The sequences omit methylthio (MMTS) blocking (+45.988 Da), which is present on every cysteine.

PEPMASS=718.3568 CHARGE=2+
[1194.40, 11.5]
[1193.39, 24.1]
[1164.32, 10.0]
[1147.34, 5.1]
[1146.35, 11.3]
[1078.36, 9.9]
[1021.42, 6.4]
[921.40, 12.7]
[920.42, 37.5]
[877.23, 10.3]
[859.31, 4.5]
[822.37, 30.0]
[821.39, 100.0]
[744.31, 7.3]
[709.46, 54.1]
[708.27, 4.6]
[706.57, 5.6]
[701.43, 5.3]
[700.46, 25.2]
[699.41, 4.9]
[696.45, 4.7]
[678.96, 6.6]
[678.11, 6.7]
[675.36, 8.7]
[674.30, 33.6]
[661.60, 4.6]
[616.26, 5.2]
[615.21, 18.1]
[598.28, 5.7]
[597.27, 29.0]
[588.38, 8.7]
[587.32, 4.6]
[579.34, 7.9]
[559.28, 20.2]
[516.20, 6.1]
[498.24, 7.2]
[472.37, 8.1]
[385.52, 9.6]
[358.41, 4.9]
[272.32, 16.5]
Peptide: LEDGTVFDSSLPR
Estimated probability: 0.99
Mods: none; Bond coverage: 9 of 12; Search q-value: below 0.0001; Source protein: peptidylprolyl isomerase (BEMITA_LOCUS3594, A0A9P0A298); Residues: 59-71; Species: Bemisia tabaci; Measured neutral mass: 1434.699 Da; Order not fixed by the main ion series: L1-E2, S10-L11, P12-R13
Fragment ions:
* 272.32 = y2
* 472.37 = y4
* 559.28 = y5
* 674.30 = y6
* 821.39 = y7
* 920.42 = y8
* 1021.42 = y9
* 1078.36 = y10
* 1193.39 = y11
* 516.20 = b5
* 615.21 = b6
* 877.23 = b8
* 1164.32 = b11
* 588.38 = y11-18(2+)
* 498.24 = b5-18
* 744.31 = b7-18
* 859.31 = b8-18
* 1146.35 = b11-18
* 587.32 = a6
* 597.27 = b6-18 or y11(2+)
* 709.46 = parent-18(2+)
* 616.26 = b6 isotope
* 675.36 = y6 isotope
* 822.37 = y7 isotope
* 921.40 = y8 isotope
* 1147.34 = b11-18 isotope
* 1194.40 = y11 isotope

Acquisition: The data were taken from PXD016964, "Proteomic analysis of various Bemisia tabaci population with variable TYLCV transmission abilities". This sample is of Bemisia tabaci origin. The sample: material: whole adult insects; medium: cotton seedlings. The enzyme used for digestion was trypsin. Data were collected on LTQ Orbitrap Velos. Fragment tolerance: 0.5 m/z.